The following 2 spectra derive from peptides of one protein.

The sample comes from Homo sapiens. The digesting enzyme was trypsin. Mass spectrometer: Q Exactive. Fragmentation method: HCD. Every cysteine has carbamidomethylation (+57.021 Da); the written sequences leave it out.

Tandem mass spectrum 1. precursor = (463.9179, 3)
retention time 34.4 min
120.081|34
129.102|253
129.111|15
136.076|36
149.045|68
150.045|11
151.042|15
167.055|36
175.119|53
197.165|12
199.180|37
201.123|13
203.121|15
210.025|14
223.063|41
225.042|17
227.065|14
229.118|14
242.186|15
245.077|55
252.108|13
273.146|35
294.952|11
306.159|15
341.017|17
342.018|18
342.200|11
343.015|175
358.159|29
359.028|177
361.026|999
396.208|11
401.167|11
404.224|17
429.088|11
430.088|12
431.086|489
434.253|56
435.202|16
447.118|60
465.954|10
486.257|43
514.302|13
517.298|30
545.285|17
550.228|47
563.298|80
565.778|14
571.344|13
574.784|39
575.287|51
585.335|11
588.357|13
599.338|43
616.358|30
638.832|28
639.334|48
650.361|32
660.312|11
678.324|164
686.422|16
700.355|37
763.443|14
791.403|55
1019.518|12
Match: LKQ(deam)DILDEMRK (firm, 99%)
Explained peaks:
434.25	y3
563.30	y4
678.32	y5
791.40	y6
396.21	y6^2
1019.52	y8
574.78	y9^2
638.83	y10^2
242.19	b2
486.26	b4
599.34	b5
129.10	y1-H2O
545.29	y4-H2O
273.15	y4-H2O^2
660.31	y5-H2O
565.78	y9-H2O^2
571.34	a5
575.29	y9^2+i

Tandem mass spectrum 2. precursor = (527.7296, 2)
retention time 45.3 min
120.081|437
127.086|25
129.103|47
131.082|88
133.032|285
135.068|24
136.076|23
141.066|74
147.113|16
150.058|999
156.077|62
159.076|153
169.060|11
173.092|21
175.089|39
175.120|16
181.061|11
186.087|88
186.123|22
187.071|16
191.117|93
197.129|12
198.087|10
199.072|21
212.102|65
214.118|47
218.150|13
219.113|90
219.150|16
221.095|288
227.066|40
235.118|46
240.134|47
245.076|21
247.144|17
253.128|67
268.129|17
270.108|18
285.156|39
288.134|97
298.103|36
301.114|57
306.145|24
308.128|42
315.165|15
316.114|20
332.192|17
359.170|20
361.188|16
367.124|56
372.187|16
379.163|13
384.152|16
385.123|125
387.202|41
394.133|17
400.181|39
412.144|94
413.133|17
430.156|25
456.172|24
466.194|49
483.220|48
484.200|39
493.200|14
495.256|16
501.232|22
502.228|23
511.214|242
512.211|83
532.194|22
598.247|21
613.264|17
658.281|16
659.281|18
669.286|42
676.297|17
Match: EDANVFASAM (firm, 99%)
Explained peaks:
150.06	y1
221.10	y2
308.13	y3
379.16	y4
245.08	b2
316.11	b3
430.16	b4
676.30	b6
227.07	b2-H2O
298.10	b3-H2O
412.14	b4-H2O
413.13	b4-NH3
511.21	b5-H2O
658.28	b6-H2O
131.08	int(AS-CO)
141.07	int(AS-H2O)
159.08	int(AS)
186.09	int(AN)
186.12	int(NV-CO)
187.07	int(DA)
191.12	int(FA-CO)
214.12	int(NV)
219.11	int(FA)
219.15	int(VF-CO)
247.14	int(VF)
285.16	int(ANV)
288.13	int(FAS-H2O)
301.11	int(DAN)
306.15	int(FAS)
361.19	int(NVF)
400.18	int(DANV)
120.08	F immonium

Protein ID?
Protein enabled homolog (ENAH, Q8N8S7).

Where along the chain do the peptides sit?
EDANVFASAM (95-104), LKQDILDEMRK (558-568).

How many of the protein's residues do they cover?
The protein has 591 residues and they cover 21 of them (4%).